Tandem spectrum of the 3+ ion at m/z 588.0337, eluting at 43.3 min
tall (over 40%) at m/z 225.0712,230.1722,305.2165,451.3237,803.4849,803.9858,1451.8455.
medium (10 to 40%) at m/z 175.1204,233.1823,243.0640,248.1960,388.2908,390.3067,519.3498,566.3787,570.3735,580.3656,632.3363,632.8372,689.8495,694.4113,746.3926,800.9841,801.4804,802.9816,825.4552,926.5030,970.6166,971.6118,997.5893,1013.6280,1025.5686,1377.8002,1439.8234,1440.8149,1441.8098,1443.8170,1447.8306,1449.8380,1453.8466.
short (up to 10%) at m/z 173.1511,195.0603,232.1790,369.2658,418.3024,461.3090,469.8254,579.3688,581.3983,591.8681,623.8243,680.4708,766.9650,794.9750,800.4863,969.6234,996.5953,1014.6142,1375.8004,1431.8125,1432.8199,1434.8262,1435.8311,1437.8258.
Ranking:
#1 (+304.21)-K(+304.21)VTMNEK(+304.21) - 99%
Modified residues: a TMTpro tag on the N-terminus, a TMTpro tag on K1 and a TMTpro tag on K7
Molecular formula: C59[13C]21H139N13[15N]6O21S
Backbone bonds with an ion: 6 of 6
Source protein: Beta-chimaerin (Chn2, Q80XD1)
Position in protein: 276-282
Observed mass: 1761.079 Da
Assignments: 451.32 y1, 580.37 y2, 694.41 y3, 825.46 y4, 926.50 y5, 1025.57 y6, 369.27 b1^2, 591.87 b5^2, 305.22 whole tag

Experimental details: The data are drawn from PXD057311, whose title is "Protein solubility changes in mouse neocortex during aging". The sample comes from Mus musculus. Sample details: run type: fraction series; material: neocortex; fraction: basic pH fraction 20. Digestion protease: trypsin. Instrument = Orbitrap Exploris 480; fragmentation = HCD.